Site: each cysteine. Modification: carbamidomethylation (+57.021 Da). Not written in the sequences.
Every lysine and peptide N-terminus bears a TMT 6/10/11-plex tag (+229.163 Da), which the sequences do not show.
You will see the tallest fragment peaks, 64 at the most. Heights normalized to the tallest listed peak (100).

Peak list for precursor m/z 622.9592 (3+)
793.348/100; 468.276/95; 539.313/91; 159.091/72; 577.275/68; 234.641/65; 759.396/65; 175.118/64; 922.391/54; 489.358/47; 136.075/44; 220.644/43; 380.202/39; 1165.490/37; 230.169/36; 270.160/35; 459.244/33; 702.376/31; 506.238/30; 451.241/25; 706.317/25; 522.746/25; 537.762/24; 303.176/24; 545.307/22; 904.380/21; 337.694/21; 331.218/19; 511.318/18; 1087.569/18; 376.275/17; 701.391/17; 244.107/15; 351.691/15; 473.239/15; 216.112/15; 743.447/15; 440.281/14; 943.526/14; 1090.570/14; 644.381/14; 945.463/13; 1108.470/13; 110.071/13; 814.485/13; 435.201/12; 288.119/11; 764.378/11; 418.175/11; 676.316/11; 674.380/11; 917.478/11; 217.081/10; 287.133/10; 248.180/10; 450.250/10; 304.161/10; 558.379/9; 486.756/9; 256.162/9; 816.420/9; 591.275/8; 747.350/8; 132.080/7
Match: THAYGWESEAAMER, 99%
Calculated monoisotopic mass: 1865.8569 Da | Precursor mass error: -0.6 ppm | Intensity explained: 71% | Bonds covered: 13 of 13 | Neutral mass: 1865.856 Da | Order taken from the database: none
What each peak is: imm. H = 110.071; imm. Y = 136.075; imm. W = 159.091; y1 = 175.118; internal-GW-CO = 216.112; internal-ES = 217.081; whole tag = 230.169; b2^2 = 234.641; internal-GW = 244.107; b3^2 = 270.160; y2-NH3 = 287.133; internal-SEA = 288.119; y2 = 304.161; b1 = 331.218; b4^2 = 351.691; b5^2 = 380.202; y3-NH3 = 418.175; y3 = 435.201; a2 = 440.281; b2 = 468.276; b6^2 = 473.239; y4 = 506.238; a3 = 511.318; b7^2 = 537.762; b3 = 539.313; y5 = 577.275; a4 = 674.380; b4 = 702.376; y6 = 706.317; b5 = 759.396; y7 = 793.348; y8-H2O = 904.380; y8 = 922.391; y9 = 1108.470; y10 = 1165.490

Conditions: The study's record names Homo sapiens and Mus musculus. Conditions of this sample: method: TMT isobaric labelling, high pH reversed-phase fractionation, nanoLC-MS/MS DDA; fraction: fraction 7. Enzyme used for proteolysis: trypsin. Tandem mass spectra were obtained by HCD.